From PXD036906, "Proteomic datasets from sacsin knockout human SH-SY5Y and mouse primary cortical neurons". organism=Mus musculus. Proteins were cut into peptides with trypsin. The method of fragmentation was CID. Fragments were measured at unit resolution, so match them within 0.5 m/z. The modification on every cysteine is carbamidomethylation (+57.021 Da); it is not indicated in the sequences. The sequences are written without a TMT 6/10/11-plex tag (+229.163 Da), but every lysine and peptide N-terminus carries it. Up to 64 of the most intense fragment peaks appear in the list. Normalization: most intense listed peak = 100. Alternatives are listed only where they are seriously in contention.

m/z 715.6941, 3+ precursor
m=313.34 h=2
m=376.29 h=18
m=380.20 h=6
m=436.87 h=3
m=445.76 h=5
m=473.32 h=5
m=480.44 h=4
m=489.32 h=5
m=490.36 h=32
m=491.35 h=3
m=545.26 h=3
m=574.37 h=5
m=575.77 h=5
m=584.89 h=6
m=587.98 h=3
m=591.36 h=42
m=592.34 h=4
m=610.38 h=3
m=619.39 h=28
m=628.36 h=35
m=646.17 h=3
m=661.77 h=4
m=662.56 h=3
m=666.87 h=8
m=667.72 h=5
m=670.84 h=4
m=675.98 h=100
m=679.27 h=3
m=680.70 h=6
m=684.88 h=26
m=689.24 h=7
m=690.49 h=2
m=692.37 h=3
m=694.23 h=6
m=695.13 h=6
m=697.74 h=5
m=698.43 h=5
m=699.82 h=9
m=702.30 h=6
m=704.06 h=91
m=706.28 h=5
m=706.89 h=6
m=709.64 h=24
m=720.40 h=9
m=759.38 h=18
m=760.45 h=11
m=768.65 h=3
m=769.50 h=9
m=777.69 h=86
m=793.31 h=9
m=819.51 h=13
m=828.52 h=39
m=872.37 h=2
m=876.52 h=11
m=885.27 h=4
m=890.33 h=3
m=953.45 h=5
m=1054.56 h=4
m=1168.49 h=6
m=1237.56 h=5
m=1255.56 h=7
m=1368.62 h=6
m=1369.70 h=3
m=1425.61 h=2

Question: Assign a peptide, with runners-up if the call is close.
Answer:
#1 WETFCTNSLGETNK, 0.99

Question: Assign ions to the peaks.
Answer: 376.29 [y1], 445.76 [y6^2+], 473.32 [y2-17], 489.32 [y7^2+], 490.36 [y2], 491.35 [y2 13C], 545.26 [b2], 574.37 [y3-17], 575.77 [b7-18^2+], 584.89 [b7^2+], 591.36 [y3], 592.34 [y3 13C], 619.39 [b8-18^2+], 628.36 [b8^2+ or b3-18], 675.98 [b9-18^2+], 684.88 [b9^2+], 702.30 [y4-18], 709.64 [prec-18^3+], 720.40 [y4], 759.38 [y5-18], 760.45 [y5-18 13C], 777.69 [b11^2+], 793.31 [b4], 819.51 [b12-18^2+], 828.52 [b12^2+], 876.52 [b13-18^2+], 953.45 [b5], 1054.56 [b6], 1168.49 [b7], 1237.56 [b8-18], 1255.56 [b8], 1368.62 [b9], 1369.70 [b9 13C], 1425.61 [b10]